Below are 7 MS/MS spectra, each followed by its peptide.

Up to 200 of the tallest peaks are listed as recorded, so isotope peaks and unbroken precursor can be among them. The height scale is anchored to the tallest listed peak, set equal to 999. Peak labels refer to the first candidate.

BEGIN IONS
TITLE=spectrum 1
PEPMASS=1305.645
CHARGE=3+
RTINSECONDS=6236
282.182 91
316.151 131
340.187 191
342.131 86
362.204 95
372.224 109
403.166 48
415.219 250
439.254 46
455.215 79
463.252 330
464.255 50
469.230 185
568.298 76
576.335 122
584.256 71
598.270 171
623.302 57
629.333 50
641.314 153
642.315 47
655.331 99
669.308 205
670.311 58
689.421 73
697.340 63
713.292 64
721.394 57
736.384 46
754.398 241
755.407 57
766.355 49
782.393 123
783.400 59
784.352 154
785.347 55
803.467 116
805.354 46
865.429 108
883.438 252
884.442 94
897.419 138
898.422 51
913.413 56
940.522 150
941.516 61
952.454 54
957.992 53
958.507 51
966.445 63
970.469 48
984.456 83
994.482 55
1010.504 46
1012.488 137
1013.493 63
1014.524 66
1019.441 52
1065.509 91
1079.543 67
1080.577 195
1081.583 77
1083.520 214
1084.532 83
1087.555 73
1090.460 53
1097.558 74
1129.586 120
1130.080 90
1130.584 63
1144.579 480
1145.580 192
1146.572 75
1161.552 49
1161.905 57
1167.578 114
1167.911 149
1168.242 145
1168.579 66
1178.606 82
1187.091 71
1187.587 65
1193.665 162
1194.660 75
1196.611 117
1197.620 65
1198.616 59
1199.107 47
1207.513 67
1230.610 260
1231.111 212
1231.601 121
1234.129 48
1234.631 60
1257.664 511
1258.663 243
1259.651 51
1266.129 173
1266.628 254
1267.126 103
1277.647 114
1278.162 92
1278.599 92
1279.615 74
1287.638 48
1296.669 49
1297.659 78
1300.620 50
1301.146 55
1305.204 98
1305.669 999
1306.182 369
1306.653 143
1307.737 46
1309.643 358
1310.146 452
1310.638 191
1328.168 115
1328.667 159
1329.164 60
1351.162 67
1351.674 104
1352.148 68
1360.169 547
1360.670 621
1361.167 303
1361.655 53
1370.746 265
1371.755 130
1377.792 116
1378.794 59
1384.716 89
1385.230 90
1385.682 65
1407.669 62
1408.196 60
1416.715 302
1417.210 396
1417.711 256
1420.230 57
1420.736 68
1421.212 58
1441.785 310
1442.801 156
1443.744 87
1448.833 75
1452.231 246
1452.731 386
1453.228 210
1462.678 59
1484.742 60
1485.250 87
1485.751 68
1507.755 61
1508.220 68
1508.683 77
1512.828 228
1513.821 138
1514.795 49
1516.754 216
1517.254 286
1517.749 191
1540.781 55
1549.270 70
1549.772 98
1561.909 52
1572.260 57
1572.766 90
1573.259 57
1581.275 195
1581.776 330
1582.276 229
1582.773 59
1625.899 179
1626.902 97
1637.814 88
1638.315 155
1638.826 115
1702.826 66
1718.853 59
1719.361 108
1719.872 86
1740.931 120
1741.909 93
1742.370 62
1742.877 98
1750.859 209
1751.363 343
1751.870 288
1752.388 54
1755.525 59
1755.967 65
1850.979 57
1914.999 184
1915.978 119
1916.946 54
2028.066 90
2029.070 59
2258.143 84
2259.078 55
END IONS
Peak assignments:
  362.20 y3
  463.25 y4
  576.34 y5
  689.42 y6
  803.47 y7
  940.52 y8
  1087.56 y9
  1144.58 y10
  1257.66 y11
  629.33 y11++
  1370.75 y12
  1441.79 y13
  721.39 y13++
  1512.83 y14
  1625.90 y15
  1740.93 y16
  957.99 y17++
  2028.07 y18
  2258.14 y20
  1129.59 y20++
  1187.09 y21++
  1230.61 y22++
  1266.13 y23++
  1309.64 y24++
  1360.17 y25++
  1416.72 y26++
  1452.23 y27++
  1516.75 y28++
  1581.28 y29++
  1637.81 y30++
  1750.86 y32++
  415.22 b4
  641.31 b6
  754.40 b7
  883.44 b8
  1012.49 b9
  1083.52 b10
  1196.61 b11
  1297.66 b12
  1080.58 y10-CH4SO
  1193.67 y11-CH4SO
  1377.79 y13-CH4SO
  1448.83 y14-CH4SO
  1561.91 y15-CH4SO
  1850.98 y17-CH4SO
  1198.62 y22-CH4SO++
  1234.13 y23-CH4SO++
  1277.65 y24-CH4SO++
  1328.17 y25-CH4SO++
  1351.16 y25-H2O++
  1384.72 y26-CH4SO++
  1408.20 y26-NH3++
  1420.23 y27-CH4SO++
  1507.76 y28-H2O++
  1549.27 y29-CH4SO++
  1572.26 y29-H2O++
  1718.85 y32-CH4SO++
  282.18 b3-H2O
  623.30 b6-H2O
  736.38 b7-H2O
  865.43 b8-H2O
  994.48 b9-H2O
  1065.51 b10-H2O
  1178.61 b11-H2O
  316.15 internal SLD
  340.19 internal PEL
  342.13 internal DPE
  403.17 internal LC(+71.04)D
  455.22 internal LDPE
  469.23 internal PELE
  598.27 internal PELEE
  669.31 internal PELEEA
  464.26 y4 M+1
  642.32 b6 M+1
  670.31 internal PELEEA M+1
  755.41 b7 M+1
  884.44 b8 M+1
  1013.49 b9 M+1
  1081.58 y10-CH4SO M+1
  1084.53 b10 M+1
  1130.08 y20++ M+1
  1130.58 y20++ M+2
  1145.58 y10 M+1
  1187.59 y21++ M+1
  1194.66 y11-CH4SO M+1
  1197.62 b11 M+1
  1231.11 y22++ M+1
  1234.63 y23-CH4SO++ M+1
  1258.66 y11 M+1
  1266.63 y23++ M+1
  1267.13 y23++ M+2
  1310.15 y24++ M+1
  1310.64 y24++ M+2
  1328.67 y25-CH4SO++ M+1
  1329.16 y25-CH4SO++ M+2
  1351.67 y25-H2O++ M+1
  1360.67 y25++ M+1
  1361.17 y25++ M+2
  1371.76 y12 M+1
  1378.79 y13-CH4SO M+1
  1385.23 y26-CH4SO++ M+1
  1417.21 y26++ M+1
  1417.71 y26++ M+2
  1420.74 y27-CH4SO++ M+1
  1452.73 y27++ M+1
  1453.23 y27++ M+2
  1513.82 y14 M+1
  1517.25 y28++ M+1
  1517.75 y28++ M+2
  1549.77 y29-CH4SO++ M+1
  1572.77 y29-H2O++ M+1
  1573.26 y29-H2O++ M+2
  1581.78 y29++ M+1
  1582.28 y29++ M+2
  1582.77 y29++ M+3
  1626.90 y15 M+1
  1638.32 y30++ M+1
  1638.83 y30++ M+2
  1719.36 y32-CH4SO++ M+1
  1719.87 y32-CH4SO++ M+2
  1751.36 y32++ M+1
  1751.87 y32++ M+2
  2029.07 y18 M+1
ID: VSLDPELEEALTSASDTELC(+71.04)DLAAILGM(+15.99)HNLITNTK - 99%
Bonds covered: 28 of 35 | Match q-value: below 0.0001 | Protein: Tropomodulin-3 (TMOD3, Q9NYL9) | Species: Homo sapiens

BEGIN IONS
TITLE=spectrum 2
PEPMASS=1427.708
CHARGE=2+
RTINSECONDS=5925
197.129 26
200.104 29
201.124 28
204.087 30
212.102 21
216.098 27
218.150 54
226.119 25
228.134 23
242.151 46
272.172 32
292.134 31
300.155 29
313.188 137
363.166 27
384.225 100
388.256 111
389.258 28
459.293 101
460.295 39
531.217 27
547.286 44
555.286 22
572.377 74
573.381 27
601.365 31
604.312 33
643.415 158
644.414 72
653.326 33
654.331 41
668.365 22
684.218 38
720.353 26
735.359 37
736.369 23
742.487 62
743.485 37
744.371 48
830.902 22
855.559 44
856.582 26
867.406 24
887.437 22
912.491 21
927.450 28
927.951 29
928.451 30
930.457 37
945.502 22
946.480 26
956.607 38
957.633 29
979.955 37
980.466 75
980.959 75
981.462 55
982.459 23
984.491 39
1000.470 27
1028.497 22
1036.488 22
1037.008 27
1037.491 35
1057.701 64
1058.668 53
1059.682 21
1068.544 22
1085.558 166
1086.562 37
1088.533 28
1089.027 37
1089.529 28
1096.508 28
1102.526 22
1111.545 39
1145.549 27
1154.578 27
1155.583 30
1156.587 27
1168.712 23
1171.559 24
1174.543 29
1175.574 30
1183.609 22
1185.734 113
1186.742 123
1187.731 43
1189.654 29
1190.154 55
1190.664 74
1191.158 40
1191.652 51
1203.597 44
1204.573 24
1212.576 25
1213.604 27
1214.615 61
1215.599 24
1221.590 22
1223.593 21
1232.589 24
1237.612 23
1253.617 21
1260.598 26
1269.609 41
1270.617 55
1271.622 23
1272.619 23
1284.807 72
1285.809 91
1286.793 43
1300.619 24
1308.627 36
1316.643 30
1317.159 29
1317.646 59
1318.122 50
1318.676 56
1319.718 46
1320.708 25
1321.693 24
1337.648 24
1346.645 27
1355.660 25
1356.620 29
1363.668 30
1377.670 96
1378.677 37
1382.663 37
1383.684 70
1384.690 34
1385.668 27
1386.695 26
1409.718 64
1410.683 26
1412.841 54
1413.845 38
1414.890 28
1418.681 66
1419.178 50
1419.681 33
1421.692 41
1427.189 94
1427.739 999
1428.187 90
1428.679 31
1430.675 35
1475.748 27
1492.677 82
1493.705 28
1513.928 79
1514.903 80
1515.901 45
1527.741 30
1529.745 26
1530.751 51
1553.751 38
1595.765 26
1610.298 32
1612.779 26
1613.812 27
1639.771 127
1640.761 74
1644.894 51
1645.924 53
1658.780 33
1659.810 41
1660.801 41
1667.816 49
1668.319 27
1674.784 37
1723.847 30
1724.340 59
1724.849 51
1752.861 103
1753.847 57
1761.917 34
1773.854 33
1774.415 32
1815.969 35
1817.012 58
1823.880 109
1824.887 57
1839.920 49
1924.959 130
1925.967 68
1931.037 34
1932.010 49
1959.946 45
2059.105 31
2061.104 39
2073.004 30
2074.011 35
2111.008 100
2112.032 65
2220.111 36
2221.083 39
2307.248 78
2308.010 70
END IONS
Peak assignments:
  601.37 y5
  1085.56 y10
  1214.62 y11
  1377.67 y12
  1492.68 y13
  1639.77 y14
  1752.86 y15
  1823.88 y16
  1924.96 y17
  2111.01 y18
  200.10 b3
  363.17 b4
  744.37 b8
  930.46 b9
  1102.53 b11
  1215.60 b12
  1068.54 y10-NH3
  1145.55 y20-NH3++
  1237.61 y22-H2O++
  1383.68 y25-NH3++
  531.22 b6-NH3
  1418.68 parent-H2O++
  1086.56 y10 M+1
  1378.68 y12 M+1
  1419.18 parent-H2O++ M+1
  1419.68 parent-H2O++ M+2
  1640.76 y14 M+1
  1824.89 y16 M+1
  1925.97 y17 M+1
ID: AAGYANPVWTALFDYEPSGQDELALR - 90%
Bonds covered: 12 of 25 | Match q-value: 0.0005 | Protein: Mitogen-activated protein kinase kinase kinase 11 (MAP3K11, Q16584) | Species: Homo sapiens

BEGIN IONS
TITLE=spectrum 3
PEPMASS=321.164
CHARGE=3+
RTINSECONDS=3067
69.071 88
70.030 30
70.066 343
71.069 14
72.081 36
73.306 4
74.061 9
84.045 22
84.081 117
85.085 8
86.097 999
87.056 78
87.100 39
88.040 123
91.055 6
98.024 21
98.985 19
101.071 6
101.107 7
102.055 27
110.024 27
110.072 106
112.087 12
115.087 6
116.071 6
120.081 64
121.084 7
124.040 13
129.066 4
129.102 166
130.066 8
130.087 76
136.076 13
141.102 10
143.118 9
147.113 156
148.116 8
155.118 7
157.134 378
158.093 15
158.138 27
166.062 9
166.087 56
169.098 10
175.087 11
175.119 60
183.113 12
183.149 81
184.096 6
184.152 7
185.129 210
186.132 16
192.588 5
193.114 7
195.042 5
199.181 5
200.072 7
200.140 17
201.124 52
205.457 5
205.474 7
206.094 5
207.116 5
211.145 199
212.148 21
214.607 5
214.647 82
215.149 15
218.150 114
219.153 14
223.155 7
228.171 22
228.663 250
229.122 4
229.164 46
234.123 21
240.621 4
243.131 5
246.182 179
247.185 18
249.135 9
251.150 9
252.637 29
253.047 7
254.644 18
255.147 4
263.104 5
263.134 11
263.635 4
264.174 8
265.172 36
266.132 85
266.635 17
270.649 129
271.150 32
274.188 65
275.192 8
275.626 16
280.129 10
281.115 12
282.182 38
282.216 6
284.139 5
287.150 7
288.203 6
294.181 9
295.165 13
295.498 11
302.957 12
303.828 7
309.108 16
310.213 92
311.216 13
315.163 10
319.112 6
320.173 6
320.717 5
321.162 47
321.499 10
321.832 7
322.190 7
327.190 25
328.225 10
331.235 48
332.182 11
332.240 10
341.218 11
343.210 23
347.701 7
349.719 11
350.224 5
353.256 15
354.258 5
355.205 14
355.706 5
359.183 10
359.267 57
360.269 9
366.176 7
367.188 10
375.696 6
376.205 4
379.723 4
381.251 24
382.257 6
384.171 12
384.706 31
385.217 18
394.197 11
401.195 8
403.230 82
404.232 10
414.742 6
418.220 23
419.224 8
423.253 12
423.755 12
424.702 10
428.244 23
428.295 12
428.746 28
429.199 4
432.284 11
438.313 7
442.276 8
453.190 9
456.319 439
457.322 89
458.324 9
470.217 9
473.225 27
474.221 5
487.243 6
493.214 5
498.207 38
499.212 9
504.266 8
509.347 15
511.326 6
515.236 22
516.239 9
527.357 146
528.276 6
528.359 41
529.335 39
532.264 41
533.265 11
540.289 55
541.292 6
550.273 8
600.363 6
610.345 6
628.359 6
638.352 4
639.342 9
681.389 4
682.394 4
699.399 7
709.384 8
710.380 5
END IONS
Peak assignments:
  147.11 y1
  74.06 y1++
  218.15 y2
  331.24 y3
  214.65 y4++
  129.10 y1-H2O
  130.09 y1-NH3
  200.14 y2-H2O
  201.12 y2-NH3
  315.16 parent-H2O+++
  321.16 parent+++
  282.18 internal PIA
  70.07 imm P
  84.05 imm Q-NH3
  84.08 imm K-NH3
  86.10 imm L/I
  101.07 imm Q
  101.11 imm K
  71.07 imm P M+1
  85.09 imm K-NH3 M+1
  87.10 imm L/I M+1
  148.12 y1 M+1
  215.15 y4++ M+1
  219.15 y2 M+1
  321.50 parent+++ M+1
  321.83 parent+++ M+2
  332.24 y3 M+1
ID: SSQGC(+71.04)PIAK - 98%
Bonds covered: 4 of 8 | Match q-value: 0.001 | Protein: Methylcytosine dioxygenase TET2 (TET2, Q6N021) | Species: Homo sapiens

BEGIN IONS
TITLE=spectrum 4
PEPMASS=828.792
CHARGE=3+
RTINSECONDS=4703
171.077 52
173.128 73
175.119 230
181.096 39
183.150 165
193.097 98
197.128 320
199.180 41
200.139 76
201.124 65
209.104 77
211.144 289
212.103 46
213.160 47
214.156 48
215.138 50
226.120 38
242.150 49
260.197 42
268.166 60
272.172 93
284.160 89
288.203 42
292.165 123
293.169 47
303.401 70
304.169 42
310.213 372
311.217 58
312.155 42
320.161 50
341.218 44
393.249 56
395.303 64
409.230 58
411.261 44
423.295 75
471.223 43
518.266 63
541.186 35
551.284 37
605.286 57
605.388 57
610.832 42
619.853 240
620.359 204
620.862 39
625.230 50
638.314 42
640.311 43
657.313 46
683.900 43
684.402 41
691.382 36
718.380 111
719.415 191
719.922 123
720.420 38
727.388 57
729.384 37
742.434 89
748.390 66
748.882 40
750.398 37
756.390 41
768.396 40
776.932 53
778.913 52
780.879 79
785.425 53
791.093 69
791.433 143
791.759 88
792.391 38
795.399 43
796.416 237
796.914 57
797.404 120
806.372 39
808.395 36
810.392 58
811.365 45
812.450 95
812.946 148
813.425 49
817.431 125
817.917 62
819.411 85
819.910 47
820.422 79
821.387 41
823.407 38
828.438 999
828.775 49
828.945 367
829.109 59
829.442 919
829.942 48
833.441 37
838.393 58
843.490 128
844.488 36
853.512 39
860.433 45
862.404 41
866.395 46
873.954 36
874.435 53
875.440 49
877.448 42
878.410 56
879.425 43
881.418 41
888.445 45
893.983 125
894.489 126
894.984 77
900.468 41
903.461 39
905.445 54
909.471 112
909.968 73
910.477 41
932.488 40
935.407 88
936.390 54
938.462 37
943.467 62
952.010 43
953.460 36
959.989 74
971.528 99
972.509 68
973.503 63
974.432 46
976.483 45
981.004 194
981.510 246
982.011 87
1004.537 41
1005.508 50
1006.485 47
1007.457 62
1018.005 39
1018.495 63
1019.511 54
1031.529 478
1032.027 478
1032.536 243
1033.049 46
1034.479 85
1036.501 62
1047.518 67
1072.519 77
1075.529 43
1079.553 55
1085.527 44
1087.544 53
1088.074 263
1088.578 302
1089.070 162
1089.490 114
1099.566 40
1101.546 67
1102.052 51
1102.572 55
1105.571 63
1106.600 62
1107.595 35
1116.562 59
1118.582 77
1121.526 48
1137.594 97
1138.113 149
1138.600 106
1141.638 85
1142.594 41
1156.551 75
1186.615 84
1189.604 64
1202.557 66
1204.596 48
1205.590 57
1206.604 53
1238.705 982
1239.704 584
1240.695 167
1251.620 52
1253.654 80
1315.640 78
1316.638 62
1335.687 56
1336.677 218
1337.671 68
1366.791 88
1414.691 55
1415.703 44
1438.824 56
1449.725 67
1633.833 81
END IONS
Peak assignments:
  175.12 y1
  288.20 y2
  742.43 y6
  843.49 y7
  971.53 y8
  1141.64 y10
  1238.71 y11
  619.85 y11++
  1366.79 y12
  683.90 y12++
  719.42 y13++
  776.93 y14++
  812.45 y15++
  893.98 y16++
  981.00 y17++
  1031.53 y18++
  1088.07 y19++
  1137.59 y20++
  791.09 y21+++
  211.14 b2
  310.21 b3
  423.30 b4
  932.49 b8
  1047.52 b9
  1079.55 y19-NH3++
  959.99 b18-H2O++
  183.15 a2
  395.30 a4
  197.13 internal PV
  200.14 internal AK
  213.16 internal VI
  214.16 internal LQ-CO
  215.14 internal IT
  242.15 internal LQ
  268.17 internal PGL
  411.26 internal PVIT
  311.22 b3 M+1
  620.36 y11++ M+1
  620.86 y11++ M+2
  684.40 y12++ M+1
  719.92 y13++ M+1
  720.42 y13++ M+2
  791.43 y21+++ M+1
  812.95 y15++ M+1
  844.49 y7 M+1
  894.49 y16++ M+1
  894.98 y16++ M+2
  981.51 y17++ M+1
  982.01 y17++ M+2
  1032.03 y18++ M+1
  1032.54 y18++ M+2
  1088.58 y19++ M+1
  1089.07 y19++ M+2
  1239.70 y11 M+1
ID: LPVITC(+71.04)YADAKPGLQTHGFIIR - 99%
Bonds covered: 17 of 21 | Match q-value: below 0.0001 | Protein: Protein RRP5 homolog (PDCD11, Q14690) | Species: Homo sapiens

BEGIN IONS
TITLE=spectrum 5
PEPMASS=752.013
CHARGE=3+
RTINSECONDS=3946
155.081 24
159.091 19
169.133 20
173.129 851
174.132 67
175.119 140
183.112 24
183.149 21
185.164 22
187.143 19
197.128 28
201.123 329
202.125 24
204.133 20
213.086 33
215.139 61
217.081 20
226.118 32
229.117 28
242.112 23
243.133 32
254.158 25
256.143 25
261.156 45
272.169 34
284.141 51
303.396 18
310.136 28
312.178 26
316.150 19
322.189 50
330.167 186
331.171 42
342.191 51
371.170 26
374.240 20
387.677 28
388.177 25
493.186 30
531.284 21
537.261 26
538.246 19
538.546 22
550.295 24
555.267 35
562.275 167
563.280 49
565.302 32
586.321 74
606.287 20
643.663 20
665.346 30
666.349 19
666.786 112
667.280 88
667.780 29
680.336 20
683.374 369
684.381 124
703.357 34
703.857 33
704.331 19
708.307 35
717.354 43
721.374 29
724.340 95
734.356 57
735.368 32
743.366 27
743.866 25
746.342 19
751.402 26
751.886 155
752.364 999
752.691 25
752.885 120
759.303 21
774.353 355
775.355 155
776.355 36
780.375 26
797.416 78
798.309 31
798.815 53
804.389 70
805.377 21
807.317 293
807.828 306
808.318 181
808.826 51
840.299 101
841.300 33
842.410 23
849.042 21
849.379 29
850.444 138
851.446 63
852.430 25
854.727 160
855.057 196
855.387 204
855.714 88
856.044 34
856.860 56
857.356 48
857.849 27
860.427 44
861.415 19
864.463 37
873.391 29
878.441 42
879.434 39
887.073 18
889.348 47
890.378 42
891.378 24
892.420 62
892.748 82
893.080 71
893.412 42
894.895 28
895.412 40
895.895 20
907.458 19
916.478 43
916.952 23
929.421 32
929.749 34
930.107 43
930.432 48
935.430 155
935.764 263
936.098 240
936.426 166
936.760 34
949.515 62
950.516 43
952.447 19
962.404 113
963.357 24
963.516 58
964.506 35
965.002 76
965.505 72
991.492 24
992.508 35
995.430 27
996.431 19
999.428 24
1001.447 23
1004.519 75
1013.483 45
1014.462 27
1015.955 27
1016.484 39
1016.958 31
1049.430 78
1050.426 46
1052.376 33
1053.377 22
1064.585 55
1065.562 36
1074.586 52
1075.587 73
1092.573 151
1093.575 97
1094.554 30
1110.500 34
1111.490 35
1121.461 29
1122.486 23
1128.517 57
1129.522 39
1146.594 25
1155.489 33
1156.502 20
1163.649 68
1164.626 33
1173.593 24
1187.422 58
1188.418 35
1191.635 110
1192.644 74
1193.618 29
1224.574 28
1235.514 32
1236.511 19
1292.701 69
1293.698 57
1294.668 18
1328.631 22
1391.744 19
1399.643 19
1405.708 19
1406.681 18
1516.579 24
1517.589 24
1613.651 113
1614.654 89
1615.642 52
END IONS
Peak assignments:
  261.16 y2
  374.24 y3
  586.32 y5
  683.37 y6
  342.19 y6++
  797.42 y7
  1013.48 y9
  1128.52 y10
  1328.63 y12
  201.12 b2
  330.17 b3
  1110.50 y10-H2O
  1111.49 y10-NH3
  1224.57 y11-NH3
  183.11 b2-H2O
  173.13 a2
  746.34 parent-NH3+++
  316.15 internal SID
  174.13 a2 M+1
  202.13 b2 M+1
  331.17 b3 M+1
  684.38 y6 M+1
  1129.52 y10 M+1
ID: SLEYC(+71.04)STASIDSENPPDLNK - 90%
Bonds covered: 10 of 19 | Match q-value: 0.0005 | Protein: DNA-dependent protein kinase catalytic subunit (PRKDC, P78527) | Species: Homo sapiens

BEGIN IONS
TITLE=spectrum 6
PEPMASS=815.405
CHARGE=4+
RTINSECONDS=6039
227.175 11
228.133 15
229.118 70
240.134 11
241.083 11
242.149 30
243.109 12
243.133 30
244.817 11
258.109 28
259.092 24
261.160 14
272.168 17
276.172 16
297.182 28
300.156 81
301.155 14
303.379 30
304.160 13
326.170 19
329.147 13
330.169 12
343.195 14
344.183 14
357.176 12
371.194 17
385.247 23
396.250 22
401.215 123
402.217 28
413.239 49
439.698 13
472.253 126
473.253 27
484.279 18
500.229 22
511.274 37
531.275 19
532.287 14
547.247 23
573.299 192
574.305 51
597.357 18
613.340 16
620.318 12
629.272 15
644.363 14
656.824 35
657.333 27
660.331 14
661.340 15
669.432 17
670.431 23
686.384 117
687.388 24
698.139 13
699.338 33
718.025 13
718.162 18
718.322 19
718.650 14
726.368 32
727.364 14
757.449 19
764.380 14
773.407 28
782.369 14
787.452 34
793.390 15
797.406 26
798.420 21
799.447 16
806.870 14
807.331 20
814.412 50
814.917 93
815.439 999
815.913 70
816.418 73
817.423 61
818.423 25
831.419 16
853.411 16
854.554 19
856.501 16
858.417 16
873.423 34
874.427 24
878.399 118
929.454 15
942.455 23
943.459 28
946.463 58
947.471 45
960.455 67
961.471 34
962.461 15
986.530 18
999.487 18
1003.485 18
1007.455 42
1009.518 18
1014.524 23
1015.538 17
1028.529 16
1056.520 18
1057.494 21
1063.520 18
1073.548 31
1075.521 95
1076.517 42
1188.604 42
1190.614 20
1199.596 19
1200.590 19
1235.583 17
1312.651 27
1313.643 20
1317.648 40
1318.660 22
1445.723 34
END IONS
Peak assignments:
  304.16 y2
  401.22 y3
  472.25 y4
  573.30 y5
  686.38 y6
  946.46 y8
  1075.52 y9
  1188.60 y10
  1317.65 y11
  1445.72 y12
  229.12 b2
  300.16 b3
  413.24 b4
  597.36 b6
  1014.52 b10
  929.45 y8-NH3
  1057.49 y9-H2O
  999.49 y17-H2O++
  1063.52 y19-H2O++
  385.25 a4
  986.53 a10
  258.11 internal GAE
  329.15 internal EAQ
  371.19 internal LQE
  484.28 internal LQEI
  402.22 y3 M+1
  473.25 y4 M+1
  574.31 y5 M+1
  687.39 y6 M+1
  947.47 y8 M+1
  1076.52 y9 M+1
  1318.66 y11 M+1
ID: VEAIIASMQATGAEEAQLQEIEEMITAPER - 90%
Bonds covered: 15 of 29 | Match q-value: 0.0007 | Protein: DNA-directed RNA polymerase III subunit RPC3 (POLR3C, Q9BUI4) | Species: Homo sapiens

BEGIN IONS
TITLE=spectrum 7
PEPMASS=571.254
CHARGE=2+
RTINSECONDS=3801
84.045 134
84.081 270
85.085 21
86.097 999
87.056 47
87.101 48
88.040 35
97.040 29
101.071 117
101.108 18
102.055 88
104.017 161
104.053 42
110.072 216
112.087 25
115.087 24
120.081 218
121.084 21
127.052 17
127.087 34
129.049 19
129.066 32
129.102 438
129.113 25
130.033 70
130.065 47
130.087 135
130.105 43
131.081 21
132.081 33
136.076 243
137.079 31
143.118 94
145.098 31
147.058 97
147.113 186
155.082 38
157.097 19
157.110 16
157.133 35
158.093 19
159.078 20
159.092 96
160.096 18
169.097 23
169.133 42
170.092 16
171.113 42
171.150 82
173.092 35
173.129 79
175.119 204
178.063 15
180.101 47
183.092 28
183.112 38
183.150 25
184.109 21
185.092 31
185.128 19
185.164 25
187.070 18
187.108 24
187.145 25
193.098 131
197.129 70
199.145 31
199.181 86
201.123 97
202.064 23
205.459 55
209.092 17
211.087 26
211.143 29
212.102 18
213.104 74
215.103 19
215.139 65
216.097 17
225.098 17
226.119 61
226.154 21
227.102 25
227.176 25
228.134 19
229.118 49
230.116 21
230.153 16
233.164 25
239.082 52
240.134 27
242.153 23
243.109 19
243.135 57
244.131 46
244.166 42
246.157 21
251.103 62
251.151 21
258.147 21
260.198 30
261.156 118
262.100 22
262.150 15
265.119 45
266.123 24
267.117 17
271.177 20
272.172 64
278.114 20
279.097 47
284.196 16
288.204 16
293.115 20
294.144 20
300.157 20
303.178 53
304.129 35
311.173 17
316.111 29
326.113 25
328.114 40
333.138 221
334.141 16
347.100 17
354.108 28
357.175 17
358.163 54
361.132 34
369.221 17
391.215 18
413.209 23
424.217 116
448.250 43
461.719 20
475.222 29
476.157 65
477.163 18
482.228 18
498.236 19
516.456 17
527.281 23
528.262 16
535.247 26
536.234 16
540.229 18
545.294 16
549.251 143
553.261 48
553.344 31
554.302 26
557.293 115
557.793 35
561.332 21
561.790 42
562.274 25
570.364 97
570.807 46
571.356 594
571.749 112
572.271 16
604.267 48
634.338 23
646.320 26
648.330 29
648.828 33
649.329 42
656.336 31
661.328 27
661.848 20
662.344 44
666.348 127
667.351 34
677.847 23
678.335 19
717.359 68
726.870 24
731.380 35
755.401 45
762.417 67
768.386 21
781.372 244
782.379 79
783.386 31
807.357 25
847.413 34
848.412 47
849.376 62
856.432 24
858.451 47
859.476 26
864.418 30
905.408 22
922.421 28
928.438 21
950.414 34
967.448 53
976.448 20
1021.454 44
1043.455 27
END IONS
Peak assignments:
  147.11 y1
  261.16 y2
  424.22 y3
  553.26 y4
  666.35 y5
  781.37 y6
  967.45 y7
  361.13 b2
  476.16 b3
  129.10 y1-H2O
  130.09 y1-NH3
  244.13 y2-NH3
  535.25 y4-H2O
  536.23 y4-NH3
  648.33 y5-H2O
  950.41 y7-NH3
  475.22 y7-H2O++
  147.06 a1
  333.14 a2
  358.16 internal DLE
  84.05 imm E-H2O
  84.08 imm K-NH3
  86.10 imm L/I
  87.06 imm N
  88.04 imm D
  101.11 imm K
  102.06 imm E
  136.08 imm Y
  159.09 imm W
  85.09 imm K-NH3 M+1
  87.10 imm L/I M+1
  137.08 imm Y M+1
  160.10 imm W M+1
  334.14 a2 M+1
  477.16 b3 M+1
  667.35 y5 M+1
  782.38 y6 M+1
  783.39 y6 M+2
ID: C(+71.04)WDLEYNK - 99%
Bonds covered: 7 of 7 | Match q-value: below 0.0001 | Protein: Pleiotropic regulator 1 (PLRG1, O43660) | Species: Homo sapiens

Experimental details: Species: Homo sapiens. Enzymatic digestion was performed using trypsin. Spectra were acquired by HCD fragmentation; the instrument was Q Exactive HF.